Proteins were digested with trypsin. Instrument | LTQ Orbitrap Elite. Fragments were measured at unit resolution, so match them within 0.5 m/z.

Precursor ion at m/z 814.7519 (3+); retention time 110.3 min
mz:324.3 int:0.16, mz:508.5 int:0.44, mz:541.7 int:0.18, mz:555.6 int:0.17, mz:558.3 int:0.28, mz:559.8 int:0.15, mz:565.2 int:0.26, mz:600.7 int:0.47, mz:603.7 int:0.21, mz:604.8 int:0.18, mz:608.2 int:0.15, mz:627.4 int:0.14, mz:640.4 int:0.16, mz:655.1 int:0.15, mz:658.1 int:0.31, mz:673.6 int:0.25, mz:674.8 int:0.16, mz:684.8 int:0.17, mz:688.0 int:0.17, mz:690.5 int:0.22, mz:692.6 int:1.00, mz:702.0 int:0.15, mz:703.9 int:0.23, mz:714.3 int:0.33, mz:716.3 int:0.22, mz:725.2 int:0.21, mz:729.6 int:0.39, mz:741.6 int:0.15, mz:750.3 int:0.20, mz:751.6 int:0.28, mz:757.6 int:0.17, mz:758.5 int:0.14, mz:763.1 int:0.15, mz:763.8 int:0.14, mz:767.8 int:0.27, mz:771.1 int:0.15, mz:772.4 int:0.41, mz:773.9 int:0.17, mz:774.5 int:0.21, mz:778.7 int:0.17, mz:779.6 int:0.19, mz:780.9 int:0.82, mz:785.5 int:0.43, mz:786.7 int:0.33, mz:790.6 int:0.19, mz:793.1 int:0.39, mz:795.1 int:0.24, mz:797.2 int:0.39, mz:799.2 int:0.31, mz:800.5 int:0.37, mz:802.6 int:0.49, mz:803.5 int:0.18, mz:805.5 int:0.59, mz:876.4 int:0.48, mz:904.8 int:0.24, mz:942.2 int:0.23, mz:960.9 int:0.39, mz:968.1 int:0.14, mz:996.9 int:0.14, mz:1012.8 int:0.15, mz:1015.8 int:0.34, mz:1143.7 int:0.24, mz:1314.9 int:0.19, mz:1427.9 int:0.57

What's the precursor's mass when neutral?
2441.234 Da; that is (m/z − 1.00728) times 3.

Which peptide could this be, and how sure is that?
{"[Carbamyl]-IANDNSLNHEYLPILGLAEFR": 0.85}

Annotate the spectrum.
692.6 is y6, 805.5 is y7, 1015.8 is y9, 508.5 is y9++, 565.2 is y10++, 779.6 is y13++, 558.3 is y14+++, 1143.7 is y20++, 1314.9 is b11, 658.1 is b11++, 1427.9 is b12, 714.3 is b12++, 876.4 is b15++, 904.8 is b16++, 996.9 is b18++, 324.3 is b3-H2O, 640.4 is b6-H2O, 763.1 is b13++ or y20+++

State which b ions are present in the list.
b11, b12, b15, b16 and b18.